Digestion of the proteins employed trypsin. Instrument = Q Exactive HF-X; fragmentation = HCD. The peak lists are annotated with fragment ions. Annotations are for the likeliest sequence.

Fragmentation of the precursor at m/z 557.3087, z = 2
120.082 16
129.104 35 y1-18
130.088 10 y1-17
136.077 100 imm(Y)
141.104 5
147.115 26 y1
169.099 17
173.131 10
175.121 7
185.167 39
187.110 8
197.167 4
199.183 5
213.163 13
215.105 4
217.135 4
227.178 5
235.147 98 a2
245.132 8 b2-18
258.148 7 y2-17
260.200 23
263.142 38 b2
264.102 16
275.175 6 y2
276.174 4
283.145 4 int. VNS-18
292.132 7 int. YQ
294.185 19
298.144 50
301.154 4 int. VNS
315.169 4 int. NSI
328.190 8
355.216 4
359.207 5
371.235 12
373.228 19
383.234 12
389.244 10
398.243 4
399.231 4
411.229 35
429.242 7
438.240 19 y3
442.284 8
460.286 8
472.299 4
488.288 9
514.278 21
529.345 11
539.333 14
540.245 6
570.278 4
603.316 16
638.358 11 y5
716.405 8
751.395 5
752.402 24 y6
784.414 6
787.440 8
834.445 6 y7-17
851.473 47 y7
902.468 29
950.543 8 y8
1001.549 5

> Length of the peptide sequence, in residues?
The peptide is 9 residues long.

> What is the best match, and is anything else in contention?
YVVNSIYQK (confidence 99%)